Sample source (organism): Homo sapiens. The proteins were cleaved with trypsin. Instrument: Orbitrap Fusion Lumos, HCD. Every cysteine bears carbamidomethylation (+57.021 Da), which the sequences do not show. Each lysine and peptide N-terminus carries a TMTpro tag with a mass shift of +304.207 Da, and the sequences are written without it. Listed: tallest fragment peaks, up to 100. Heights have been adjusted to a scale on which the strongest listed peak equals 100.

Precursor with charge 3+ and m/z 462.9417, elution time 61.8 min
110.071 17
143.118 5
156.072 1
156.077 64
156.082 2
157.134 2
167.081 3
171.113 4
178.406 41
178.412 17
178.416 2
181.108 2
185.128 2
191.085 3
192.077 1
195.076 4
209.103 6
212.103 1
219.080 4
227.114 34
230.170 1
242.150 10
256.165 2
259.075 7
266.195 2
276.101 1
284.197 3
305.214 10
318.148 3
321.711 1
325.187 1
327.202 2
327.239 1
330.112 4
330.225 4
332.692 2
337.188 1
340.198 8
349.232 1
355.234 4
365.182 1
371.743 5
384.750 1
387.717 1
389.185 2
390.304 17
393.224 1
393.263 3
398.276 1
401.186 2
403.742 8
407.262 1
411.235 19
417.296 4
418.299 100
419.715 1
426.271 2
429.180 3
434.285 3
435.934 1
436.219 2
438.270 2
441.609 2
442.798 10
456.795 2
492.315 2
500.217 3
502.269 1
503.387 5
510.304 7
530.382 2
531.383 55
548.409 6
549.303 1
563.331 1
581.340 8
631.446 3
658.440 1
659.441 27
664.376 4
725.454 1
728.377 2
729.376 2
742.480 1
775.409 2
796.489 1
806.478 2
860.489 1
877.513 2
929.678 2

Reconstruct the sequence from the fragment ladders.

The neutral mass of the precursor (m/z 462.9417, 3+) is 1385.803 Da.

From a start of water plus a proton (19.018), the y ions read from the C-terminal end:
y1 156.077: +137.059 = H
y2 227.114: +71.037 = A
y3 340.198: +113.084 = L/I
y4 411.235: +71.037 = A
y5 510.304: +99.069 = V
y6 581.340: +71.036 = A
y7 728.377: +147.037 = M(+15.99)
From the last y ion to the intact peptide (MH+): 658.43 = unidentified residues

Start at 1.007 (a proton) and follow the b series from the N-terminus:
b1 418.299: +417.292 = L/I with the terminal +304.21
b2 531.383: +113.084 = L/I
b3 659.441: +128.058 = Q
b4 806.478: +147.037 = M(+15.99)
b5 877.513: +71.035 = A

With a calculated mass of 1385.803 Da, LIQM(+15.99)AVALAH is the matched peptide. The steps do not tell L from I, so the letters chosen there are not shown by the ladders.

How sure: 99%
Labelled peaks: {"b1+": 418.299, "y1+": 156.077, "b2+": 531.383, "y2+": 227.114, "b3+": 659.441, "y4+": 411.235, "a1+": 390.304, "immonium H": 110.071, "int. IQ": 242.150, "tag ion": 305.214, "y6+": 581.340, "y3+": 340.198, "y5+": 510.304, "y2-H2O+": 209.103, "a2+": 503.387, "int. AV-CO": 143.118, "y7-CH4SO+": 664.376, "int. AVAL": 355.234, "int. AV": 171.113, "int. M(+15.99)A": 219.080, "int. M(+15.99)AV": 318.148, "int. VAL": 284.197, "int. M(+15.99)A-CO": 191.085, "a3+": 631.446, "int. AL-CO": 157.134, "int. AL": 185.128, "b4+": 806.478, "prec-CH4SO+++": 441.609, "int. IQM(+15.99)": 389.185, "b5+": 877.513, "int. ALA": 256.165, "y7+": 728.377, "y4-H2O+": 393.224, "b4-CH4SO+": 742.480, "int. QM(+15.99)": 276.101, "b5-NH3+": 860.489}